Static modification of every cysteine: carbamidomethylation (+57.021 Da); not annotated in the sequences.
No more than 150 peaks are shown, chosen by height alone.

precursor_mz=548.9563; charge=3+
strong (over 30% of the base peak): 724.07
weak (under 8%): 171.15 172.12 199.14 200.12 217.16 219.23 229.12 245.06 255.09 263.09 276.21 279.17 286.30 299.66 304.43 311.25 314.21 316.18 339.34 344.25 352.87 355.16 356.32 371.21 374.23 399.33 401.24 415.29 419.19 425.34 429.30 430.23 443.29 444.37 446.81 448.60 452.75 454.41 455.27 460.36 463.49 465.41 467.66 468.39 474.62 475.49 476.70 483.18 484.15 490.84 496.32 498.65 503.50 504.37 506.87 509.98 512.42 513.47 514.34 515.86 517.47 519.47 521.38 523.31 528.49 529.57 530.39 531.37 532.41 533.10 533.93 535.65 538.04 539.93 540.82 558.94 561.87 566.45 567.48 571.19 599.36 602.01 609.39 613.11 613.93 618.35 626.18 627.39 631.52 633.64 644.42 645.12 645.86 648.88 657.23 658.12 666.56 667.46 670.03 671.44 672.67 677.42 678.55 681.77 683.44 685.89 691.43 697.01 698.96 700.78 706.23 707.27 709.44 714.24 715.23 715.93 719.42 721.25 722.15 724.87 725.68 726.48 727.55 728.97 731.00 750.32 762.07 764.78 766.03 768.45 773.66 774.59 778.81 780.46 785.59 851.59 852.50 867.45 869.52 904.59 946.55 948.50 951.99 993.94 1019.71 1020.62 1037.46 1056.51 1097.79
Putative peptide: VVDEAIN[Deamidated]QVSSQRAK
Confidence in the match: outside chance, 35%
Not ruled out: VVDEAINQVSSQ[Deamidated]RAK - outside chance, 25%; VVDEAINQ[Deamidated]VSSQRAK - outside chance, 25%; none of these - outside chance, 15%
The fragments leave the site open.
Protein match: Flagellin (hag, P02968) | Residues: 220-234 | Species: Bacillus subtilis | Observed mass: 1643.847 Da
Peak annotations (first sequence):
  724.07 y13²⁺
  773.66 y14²⁺
  666.56 y12²⁺
  566.45 y10²⁺
  602.01 y11²⁺
  199.14 b2
  171.15 a2

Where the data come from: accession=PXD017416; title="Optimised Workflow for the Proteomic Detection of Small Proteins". In terms of species, the sample is from Bacillus subtilis subsp. subtilis str. 168. The digest was prepared with trypsin. MS/MS fragmentation: CID. Fragments were measured at unit resolution, so match them within 0.5 m/z.